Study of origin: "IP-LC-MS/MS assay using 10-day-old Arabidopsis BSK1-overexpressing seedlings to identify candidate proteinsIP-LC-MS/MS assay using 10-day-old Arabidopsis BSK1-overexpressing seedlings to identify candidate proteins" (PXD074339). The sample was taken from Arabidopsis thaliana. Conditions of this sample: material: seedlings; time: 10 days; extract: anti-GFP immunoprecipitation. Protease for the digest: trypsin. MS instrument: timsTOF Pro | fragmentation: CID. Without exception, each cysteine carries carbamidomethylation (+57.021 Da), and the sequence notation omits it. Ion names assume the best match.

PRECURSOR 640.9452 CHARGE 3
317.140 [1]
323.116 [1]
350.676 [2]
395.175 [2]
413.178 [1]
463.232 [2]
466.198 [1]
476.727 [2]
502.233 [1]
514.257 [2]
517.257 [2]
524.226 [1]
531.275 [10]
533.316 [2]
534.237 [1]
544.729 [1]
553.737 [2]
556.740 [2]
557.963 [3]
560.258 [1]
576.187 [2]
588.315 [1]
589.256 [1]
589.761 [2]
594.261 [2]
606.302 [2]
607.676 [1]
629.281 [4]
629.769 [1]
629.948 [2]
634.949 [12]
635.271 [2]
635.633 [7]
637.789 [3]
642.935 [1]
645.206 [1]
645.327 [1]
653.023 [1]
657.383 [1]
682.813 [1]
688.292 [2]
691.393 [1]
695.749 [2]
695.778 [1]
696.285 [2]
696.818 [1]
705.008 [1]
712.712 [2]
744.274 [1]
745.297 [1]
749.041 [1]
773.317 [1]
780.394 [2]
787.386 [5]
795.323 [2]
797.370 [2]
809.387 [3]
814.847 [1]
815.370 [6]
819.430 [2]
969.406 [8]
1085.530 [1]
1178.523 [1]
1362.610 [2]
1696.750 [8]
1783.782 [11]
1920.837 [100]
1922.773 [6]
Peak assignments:
531.28: y4
809.39: y6
969.41: y7
553.74: y8++
589.26: y9++
637.79: y10++
1696.75: y14
1783.78: y15
413.18: b4
560.26: b5
815.37: b8
476.73: b9++
556.74: b10++
695.78: b12++
514.26: y4-NH3
629.28: y5-NH3
544.73: y8-H2O++
395.18: b4-H2O
797.37: b8-H2O
787.39: a8
634.95: p-H2O+++
635.27: p-NH3+++
1920.84: p
696.29: b12++ 13C
Peptide candidates:
#1 HSSTFSPAHCYDPVCR (confidence 0.99)
Modified residues: only the fixed ones
Calculated mass: 1919.8043 Da
Precursor error: +4.9 ppm
Matched intensity: 71%
Cleavages seen: 10 of 15